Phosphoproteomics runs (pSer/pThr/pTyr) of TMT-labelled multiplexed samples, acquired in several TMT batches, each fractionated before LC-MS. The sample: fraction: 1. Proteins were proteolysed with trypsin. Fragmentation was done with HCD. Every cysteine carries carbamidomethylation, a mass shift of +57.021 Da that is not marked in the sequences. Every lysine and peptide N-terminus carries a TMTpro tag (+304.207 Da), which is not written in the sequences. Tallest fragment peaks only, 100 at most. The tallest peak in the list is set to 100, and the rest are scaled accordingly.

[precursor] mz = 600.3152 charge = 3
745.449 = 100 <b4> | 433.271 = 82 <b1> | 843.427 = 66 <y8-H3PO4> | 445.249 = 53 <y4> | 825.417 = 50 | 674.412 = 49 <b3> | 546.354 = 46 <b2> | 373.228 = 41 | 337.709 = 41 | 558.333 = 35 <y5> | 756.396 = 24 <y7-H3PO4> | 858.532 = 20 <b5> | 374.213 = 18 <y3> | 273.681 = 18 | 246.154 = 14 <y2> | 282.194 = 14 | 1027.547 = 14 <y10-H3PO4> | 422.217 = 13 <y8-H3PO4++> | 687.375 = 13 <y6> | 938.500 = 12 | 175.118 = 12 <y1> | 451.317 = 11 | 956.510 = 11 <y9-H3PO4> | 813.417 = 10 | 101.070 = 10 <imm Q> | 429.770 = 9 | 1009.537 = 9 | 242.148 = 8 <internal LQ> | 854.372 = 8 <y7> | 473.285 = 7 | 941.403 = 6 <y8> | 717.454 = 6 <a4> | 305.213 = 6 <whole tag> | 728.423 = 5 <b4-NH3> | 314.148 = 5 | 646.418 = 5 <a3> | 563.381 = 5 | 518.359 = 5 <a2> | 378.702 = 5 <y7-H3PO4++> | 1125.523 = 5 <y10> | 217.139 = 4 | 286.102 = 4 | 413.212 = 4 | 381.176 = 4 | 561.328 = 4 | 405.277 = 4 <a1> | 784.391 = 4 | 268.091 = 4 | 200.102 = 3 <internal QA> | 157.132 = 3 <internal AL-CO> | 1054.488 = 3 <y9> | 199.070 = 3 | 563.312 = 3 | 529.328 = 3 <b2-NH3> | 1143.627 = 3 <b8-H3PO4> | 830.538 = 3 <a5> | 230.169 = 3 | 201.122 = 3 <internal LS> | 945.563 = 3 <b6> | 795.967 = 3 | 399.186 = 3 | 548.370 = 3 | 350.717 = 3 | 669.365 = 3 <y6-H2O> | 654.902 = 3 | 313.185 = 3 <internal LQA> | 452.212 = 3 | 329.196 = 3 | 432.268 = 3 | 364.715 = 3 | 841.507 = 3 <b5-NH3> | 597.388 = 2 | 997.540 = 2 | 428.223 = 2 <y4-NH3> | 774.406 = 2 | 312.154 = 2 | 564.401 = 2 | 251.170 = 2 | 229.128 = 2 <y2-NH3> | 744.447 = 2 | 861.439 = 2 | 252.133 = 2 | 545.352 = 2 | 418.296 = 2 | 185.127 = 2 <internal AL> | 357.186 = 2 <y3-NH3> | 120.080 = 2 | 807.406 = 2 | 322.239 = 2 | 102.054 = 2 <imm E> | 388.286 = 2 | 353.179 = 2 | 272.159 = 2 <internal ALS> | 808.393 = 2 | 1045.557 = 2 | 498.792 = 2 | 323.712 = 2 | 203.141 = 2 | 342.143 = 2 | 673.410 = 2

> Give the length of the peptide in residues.
Residues: 13.

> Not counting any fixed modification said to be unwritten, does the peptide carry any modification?
Yes, the peptide is modified: phosphorylation on S7.

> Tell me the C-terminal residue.
Arginine, written R.

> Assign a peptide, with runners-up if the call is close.
QLQALSS[Phospho]ELAQAR, probability 99%

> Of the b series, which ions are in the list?
b1, b2, b3, b4, b5 and b6.